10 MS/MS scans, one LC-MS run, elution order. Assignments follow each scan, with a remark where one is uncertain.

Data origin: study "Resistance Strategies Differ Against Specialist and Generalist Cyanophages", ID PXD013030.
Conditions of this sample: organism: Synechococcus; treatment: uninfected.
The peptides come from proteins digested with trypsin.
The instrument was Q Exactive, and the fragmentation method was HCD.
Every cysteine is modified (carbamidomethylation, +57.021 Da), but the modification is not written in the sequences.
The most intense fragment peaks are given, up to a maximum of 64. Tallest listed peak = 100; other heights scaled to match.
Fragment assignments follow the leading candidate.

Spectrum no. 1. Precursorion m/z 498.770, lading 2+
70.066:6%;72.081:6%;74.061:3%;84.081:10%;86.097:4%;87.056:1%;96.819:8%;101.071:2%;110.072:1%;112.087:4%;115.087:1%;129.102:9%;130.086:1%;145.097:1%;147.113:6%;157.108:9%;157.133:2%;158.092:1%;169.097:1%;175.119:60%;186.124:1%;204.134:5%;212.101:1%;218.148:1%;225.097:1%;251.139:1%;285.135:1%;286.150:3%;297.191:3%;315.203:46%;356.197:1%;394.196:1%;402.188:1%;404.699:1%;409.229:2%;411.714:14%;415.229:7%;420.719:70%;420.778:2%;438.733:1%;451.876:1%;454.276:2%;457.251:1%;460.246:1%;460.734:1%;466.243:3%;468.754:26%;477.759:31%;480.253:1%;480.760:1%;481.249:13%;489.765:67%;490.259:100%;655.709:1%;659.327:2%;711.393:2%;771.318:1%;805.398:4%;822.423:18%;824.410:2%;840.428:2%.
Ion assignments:
175.12: y1
711.39: y6
356.20: y6++
840.43: y7
420.72: y7++
286.15: b2
822.42: b7
411.71: b7++
157.11: y1-H2O
158.09: y1-NH3
480.25: y4-H2O
805.40: b7-NH3
489.77: precursor-H2O++
490.26: precursor-NH3++
70.07: P immonium
112.09: R-NH3 immonium
Ranking:
1. REGRPPER | 55%
2. something unlisted | 45%

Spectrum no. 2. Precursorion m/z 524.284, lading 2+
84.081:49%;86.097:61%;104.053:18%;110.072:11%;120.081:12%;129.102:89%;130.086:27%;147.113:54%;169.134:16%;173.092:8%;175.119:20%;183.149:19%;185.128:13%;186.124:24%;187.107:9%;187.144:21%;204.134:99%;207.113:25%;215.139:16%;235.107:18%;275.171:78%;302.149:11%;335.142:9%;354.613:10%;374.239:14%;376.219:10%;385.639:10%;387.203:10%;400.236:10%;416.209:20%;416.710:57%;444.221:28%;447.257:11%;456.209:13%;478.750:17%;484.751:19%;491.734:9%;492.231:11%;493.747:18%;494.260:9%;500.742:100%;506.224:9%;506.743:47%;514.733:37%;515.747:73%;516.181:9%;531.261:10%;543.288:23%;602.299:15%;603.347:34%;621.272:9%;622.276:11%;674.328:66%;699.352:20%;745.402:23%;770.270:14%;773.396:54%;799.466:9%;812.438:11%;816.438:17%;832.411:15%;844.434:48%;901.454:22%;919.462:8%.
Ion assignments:
147.11: y1
204.13: y2
275.17: y3
374.24: y4
444.22: b4
543.29: b5
674.33: b6
773.40: b7
387.20: b7++
844.43: b8
901.45: b9
129.10: y1-H2O
130.09: y1-NH3
186.12: y2-H2O
187.11: y2-NH3
745.40: a7
816.44: a8
84.08: K-NH3 immonium
104.05: M immonium
Ranking:
1. RATDVMVAGK | 99%
Modifications: none | Molecular formula: C43H78N14O14S | Backbone bonds with an ion: 6 of 9

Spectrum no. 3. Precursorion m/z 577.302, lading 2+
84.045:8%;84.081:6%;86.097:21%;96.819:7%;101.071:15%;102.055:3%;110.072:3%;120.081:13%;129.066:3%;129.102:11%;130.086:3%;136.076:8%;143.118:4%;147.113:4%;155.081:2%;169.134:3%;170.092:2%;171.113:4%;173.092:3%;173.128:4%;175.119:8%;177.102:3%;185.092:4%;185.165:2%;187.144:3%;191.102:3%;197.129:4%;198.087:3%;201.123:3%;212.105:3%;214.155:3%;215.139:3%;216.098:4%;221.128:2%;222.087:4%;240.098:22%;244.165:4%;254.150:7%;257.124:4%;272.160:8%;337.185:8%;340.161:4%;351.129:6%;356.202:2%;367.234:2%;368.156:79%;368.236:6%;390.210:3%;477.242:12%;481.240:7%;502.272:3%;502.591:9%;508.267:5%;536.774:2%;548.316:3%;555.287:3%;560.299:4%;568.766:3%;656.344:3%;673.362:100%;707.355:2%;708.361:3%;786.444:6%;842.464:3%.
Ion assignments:
175.12: y1
390.21: y3
477.24: y4
673.36: y6
337.19: y6++
786.44: y7
240.10: b2
368.16: b3
481.24: b4
222.09: b2-H2O
351.13: b3-NH3
84.05: a1
212.11: a2
340.16: a3
169.13: int(PV-CO)
197.13: int(PV)
198.09: int(TN-H2O)
216.10: int(TN)
257.12: int(QQ)
86.10: L/I immonium
101.07: Q immonium
Ranking:
1. (pyro)-QQQLPVSTNR | 99%
Modifications: cyclisation to pyroglutamate on the N-terminus | Molecular formula: C48H80N16O17 | Backbone bonds with an ion: 6 of 9

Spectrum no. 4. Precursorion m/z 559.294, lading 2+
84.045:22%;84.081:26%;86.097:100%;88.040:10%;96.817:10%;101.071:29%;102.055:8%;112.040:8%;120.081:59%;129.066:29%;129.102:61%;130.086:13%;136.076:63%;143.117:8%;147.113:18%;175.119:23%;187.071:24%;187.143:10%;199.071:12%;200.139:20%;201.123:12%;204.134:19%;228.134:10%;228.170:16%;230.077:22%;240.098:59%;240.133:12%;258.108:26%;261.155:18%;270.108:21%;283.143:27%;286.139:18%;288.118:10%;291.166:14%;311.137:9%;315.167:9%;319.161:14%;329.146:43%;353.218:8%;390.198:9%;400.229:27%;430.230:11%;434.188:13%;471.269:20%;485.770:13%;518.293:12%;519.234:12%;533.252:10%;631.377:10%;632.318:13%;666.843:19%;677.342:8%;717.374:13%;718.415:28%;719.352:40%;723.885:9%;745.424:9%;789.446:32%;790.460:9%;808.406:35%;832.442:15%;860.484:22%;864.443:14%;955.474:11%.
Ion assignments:
147.11: y1
291.17: y3
518.29: y5
631.38: y6
718.42: y7
789.45: y8
860.48: y9
258.11: b2
329.15: b3
129.10: y1-H2O
130.09: y1-NH3
485.77: y10-H2O++
240.10: b2-H2O
311.14: b3-H2O
102.06: a1
315.17: int(SIN)
84.05: Q-NH3 immonium
84.08: K-NH3 immonium
86.10: L/I immonium
101.07: Q immonium
Ranking:
1. (ac)-SQAASINIGSK | 99%
Modifications: acetylation on the N-terminus | Molecular formula: C46H80N14O18 | Backbone bonds with an ion: 7 of 10

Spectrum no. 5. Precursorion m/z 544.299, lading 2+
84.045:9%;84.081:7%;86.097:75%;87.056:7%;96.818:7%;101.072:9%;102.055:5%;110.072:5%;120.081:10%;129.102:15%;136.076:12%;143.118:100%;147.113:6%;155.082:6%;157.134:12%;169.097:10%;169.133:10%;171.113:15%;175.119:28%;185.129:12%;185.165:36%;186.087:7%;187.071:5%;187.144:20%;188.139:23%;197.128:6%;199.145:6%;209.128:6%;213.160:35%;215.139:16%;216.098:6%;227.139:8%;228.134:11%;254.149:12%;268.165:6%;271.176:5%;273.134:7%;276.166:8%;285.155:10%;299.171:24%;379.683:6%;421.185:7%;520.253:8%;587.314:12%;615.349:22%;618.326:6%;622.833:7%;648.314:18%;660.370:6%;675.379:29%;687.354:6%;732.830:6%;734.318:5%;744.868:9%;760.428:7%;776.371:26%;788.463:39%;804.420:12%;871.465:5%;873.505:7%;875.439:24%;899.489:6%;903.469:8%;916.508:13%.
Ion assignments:
175.12: y1
421.19: y3
520.25: y4
648.31: y5
776.37: y6
875.44: y7
213.16: b2
379.68: y6-H2O++
185.17: a2
84.05: Q-NH3 immonium
86.10: L/I immonium
101.07: Q immonium
Ranking:
1. VLVQQVMDR | 99%
Modifications: none | Molecular formula: C46H82N14O14S | Backbone bonds with an ion: 6 of 8

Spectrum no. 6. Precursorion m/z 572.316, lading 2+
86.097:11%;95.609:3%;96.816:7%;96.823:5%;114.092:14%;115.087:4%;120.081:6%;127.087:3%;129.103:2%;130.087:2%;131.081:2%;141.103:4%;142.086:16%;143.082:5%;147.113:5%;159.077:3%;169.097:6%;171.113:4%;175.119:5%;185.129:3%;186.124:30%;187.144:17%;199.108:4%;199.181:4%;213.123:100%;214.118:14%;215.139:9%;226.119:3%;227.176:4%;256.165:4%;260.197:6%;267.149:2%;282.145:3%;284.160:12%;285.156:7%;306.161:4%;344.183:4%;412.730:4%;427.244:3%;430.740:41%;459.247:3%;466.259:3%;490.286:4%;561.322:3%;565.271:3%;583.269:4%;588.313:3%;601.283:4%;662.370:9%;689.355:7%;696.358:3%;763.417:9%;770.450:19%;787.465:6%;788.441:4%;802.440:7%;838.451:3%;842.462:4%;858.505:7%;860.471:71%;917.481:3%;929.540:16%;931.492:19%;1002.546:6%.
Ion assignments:
147.11: y1
260.20: y2
490.29: y4
561.32: y5
662.37: y6
763.42: y7
860.47: y8
430.74: y8++
466.26: y9++
1002.55: y10
142.09: b1
213.12: b2
284.16: b3
129.10: y1-H2O
130.09: y1-NH3
842.46: y8-H2O
114.09: a1
185.13: a2
256.17: a3
115.09: int(AA-CO)
141.10: int(AP-CO)
143.08: int(AA)
169.10: int(AP)
171.11: int(PT-CO)
199.11: int(PT)
344.18: int(TEL)
601.28: int(PTTATE)
86.10: L/I immonium
Ranking:
1. (ac)-VAAPTTATELK | 99%
Modifications: acetylation on the N-terminus | Molecular formula: C50H86N12O18 | Backbone bonds with an ion: 9 of 10

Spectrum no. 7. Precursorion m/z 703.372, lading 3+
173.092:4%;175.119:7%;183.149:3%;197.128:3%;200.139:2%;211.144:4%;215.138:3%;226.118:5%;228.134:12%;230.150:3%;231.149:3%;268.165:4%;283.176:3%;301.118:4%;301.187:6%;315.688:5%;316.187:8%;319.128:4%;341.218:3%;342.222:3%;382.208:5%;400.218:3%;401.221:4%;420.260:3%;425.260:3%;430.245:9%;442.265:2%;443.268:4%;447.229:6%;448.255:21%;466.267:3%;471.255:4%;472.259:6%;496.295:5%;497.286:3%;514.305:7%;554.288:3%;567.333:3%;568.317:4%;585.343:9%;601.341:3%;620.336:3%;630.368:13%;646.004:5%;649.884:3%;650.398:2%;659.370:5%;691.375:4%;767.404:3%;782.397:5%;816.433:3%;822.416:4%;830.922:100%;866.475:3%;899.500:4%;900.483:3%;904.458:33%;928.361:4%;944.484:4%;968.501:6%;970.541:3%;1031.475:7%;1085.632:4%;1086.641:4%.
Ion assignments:
175.12: y1
630.37: y5
315.69: y5++
944.48: y8
782.40: y14++
830.92: y15++
904.46: y16++
968.50: y17++
646.00: y17+++
173.09: b2
301.19: b3
448.26: b4
822.42: y15-NH3++
283.18: b3-H2O
430.25: b4-H2O
420.26: a4
230.15: int(TK)
Ranking:
1. ATKFPSFSQGLAQDPTTRR | 90%
Modifications: none | Molecular formula: C92H146N28O29 | Backbone bonds with an ion: 7 of 18

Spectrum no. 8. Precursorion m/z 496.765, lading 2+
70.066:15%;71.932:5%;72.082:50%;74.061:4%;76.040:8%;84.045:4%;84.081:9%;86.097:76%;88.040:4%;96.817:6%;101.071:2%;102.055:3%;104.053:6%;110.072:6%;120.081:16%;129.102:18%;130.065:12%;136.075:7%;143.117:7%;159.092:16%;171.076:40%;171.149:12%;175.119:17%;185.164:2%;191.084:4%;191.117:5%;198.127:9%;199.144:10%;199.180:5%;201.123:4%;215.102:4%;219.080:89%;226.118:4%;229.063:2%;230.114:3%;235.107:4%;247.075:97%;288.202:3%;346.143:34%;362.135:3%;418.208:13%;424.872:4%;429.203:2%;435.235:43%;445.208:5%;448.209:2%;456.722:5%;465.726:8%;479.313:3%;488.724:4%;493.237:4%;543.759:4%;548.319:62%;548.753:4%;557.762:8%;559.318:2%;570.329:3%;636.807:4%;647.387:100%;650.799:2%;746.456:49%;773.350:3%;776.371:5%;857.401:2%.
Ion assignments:
175.12: y1
435.24: y3
548.32: y4
647.39: y5
746.46: y6
247.08: b2
346.14: b3
445.21: b4
418.21: y3-NH3
229.06: b2-H2O
88.04: a1
219.08: a2
171.15: int(VV-CO)
199.14: int(VV)
70.07: P immonium
72.08: V immonium
86.10: L/I immonium
104.05: M immonium
136.08: Y immonium
Ranking:
1. DMVVLPYR | 99%
Modifications: none | Molecular formula: C45H73N11O12S | Backbone bonds with an ion: 5 of 7

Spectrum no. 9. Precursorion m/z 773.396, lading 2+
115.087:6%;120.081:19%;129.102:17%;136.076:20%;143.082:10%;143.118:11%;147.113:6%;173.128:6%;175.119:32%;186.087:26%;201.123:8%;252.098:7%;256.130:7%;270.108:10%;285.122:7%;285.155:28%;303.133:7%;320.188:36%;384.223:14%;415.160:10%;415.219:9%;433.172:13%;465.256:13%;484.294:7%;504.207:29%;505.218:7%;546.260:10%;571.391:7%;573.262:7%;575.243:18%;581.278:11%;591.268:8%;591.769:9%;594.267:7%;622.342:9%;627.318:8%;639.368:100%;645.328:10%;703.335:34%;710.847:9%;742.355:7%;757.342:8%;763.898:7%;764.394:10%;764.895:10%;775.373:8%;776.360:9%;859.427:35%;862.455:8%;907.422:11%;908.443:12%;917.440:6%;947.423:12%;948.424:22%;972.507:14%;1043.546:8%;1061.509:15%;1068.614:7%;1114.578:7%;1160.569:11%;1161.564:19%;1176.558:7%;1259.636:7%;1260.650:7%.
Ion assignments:
175.12: y1
639.37: y5
415.22: b4
546.26: b5
645.33: b6
907.42: b8
622.34: y5-NH3
627.32: b6-H2O
764.39: precursor-H2O++
465.26: int(PPNR)
120.08: F immonium
764.90: precursor-H2O++ isotope
Ranking:
1. ETLAMVFDPPNRR | 90%
Modifications: none | Molecular formula: C67H108N20O20S | Backbone bonds with an ion: 5 of 12

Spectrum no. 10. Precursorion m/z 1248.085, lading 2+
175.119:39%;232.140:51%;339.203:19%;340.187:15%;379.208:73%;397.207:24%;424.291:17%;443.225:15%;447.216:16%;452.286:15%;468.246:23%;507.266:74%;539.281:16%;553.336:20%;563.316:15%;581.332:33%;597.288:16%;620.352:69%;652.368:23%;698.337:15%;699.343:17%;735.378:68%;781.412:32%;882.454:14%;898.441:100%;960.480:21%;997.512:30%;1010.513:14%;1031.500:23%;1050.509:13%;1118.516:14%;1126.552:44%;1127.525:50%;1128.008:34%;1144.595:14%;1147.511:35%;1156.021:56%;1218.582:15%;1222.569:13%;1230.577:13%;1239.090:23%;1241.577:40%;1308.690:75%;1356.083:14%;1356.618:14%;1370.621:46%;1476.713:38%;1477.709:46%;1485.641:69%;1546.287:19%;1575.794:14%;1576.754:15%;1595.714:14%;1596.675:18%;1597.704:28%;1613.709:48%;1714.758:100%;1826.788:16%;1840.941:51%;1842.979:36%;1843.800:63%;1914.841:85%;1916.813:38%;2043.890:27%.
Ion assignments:
175.12: y1
232.14: y2
379.21: y3
507.27: y4
620.35: y5
735.38: y6
898.44: y7
997.51: y8
1126.55: y9
1241.58: y10
1370.62: y11
1485.64: y12
1613.71: y13
1714.76: y14
1843.80: y15
1914.84: y16
2043.89: y17
1127.53: y19++
1156.02: y20++
339.20: b4
452.29: b5
581.33: b6
652.37: b7
781.41: b8
882.45: b9
1010.51: b10
1597.70: b15
1595.71: y13-H2O
1596.68: y13-NH3
1826.79: y15-NH3
1118.52: y19-H2O++
1147.51: y20-NH3++
563.32: b6-H2O
424.29: a5
553.34: a6
1239.09: precursor-H2O++
340.19: int(PLE)
397.21: int(GPLE)
Ranking:
1. AIGPLEAETQDEDEVYDLQFGR | 99%
Modifications: none | Molecular formula: C108H163N27O41 | Backbone bonds with an ion: 20 of 21